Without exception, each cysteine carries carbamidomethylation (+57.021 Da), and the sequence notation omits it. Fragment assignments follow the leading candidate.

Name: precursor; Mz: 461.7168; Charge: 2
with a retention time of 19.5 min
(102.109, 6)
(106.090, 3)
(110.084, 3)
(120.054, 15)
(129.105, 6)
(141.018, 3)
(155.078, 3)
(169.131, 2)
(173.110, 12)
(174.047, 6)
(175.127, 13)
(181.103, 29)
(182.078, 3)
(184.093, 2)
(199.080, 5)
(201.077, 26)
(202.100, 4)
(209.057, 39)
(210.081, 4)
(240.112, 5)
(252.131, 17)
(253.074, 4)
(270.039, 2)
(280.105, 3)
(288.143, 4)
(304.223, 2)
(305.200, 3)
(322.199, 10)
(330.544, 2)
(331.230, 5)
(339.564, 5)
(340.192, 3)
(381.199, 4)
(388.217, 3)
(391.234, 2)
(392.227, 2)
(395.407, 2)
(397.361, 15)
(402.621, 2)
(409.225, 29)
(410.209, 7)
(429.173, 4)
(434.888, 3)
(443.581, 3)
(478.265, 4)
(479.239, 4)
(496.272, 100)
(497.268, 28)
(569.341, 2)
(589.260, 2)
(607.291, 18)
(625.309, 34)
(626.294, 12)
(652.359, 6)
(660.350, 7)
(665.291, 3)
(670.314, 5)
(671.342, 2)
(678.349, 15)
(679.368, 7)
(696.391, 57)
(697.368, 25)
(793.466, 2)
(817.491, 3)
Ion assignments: 240.112 y4-NH3++ | 409.225 y3 | 607.291 y5-H2O
Likeliest peptide: EPAESSFR, probability 0.60; or none of these, probability 0.40
Observed mass: 921.419 Da

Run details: Conditions of this sample: run type: standard. The fragments were produced by HCD. No biological sample was used; the peptides were synthesised.